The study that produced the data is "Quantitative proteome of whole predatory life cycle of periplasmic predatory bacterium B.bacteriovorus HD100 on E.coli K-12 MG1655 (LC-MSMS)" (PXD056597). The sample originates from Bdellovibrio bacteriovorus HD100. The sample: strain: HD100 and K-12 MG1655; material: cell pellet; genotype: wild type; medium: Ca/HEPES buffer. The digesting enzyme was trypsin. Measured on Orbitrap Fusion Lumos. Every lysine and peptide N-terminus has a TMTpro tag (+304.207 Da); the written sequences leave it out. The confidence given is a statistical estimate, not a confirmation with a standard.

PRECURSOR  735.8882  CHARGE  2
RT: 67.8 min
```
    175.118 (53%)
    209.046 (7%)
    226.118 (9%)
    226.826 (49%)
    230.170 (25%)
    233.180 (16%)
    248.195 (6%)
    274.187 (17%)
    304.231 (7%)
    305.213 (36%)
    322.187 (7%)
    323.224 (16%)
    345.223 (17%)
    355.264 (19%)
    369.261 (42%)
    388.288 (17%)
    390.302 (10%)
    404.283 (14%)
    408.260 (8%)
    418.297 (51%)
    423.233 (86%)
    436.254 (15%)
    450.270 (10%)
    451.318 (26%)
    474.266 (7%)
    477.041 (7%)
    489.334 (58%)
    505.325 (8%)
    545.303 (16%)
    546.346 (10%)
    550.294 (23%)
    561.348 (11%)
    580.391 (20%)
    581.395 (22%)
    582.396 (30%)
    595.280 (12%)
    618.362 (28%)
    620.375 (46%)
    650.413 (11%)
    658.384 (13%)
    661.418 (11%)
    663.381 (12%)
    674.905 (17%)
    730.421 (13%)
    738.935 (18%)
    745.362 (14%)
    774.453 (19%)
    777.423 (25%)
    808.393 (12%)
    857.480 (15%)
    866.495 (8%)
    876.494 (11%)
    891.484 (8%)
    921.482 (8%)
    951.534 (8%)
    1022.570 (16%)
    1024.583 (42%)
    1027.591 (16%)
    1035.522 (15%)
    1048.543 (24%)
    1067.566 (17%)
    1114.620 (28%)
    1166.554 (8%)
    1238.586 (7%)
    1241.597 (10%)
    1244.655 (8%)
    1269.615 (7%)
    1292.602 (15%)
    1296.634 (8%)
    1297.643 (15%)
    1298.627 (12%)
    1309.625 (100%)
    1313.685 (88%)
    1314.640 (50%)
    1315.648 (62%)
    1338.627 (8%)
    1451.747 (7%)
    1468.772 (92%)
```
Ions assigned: 175.118 (y1+), 305.213 (cleaved tag), 322.187 (y2+), 408.260 (a1+), 423.233 (y3+), 436.254 (b1+), 550.294 (b2+), 595.280 (y5+), 663.381 (b3+), 777.423 (b4+), 808.393 (y7+), 876.494 (b5+), 921.482 (y8+), 1035.522 (y9+), 1048.543 (b7+), 1296.634 (b9+)
Rank 1: MNLNVGDTFR
Posterior probability: 99%
Modifications: only the fixed ones
Chemical formula: C57[13C]7H104N16[15N]2O19S
Explained intensity: 20%
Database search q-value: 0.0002
Precursor neutral mass: 1469.762 Da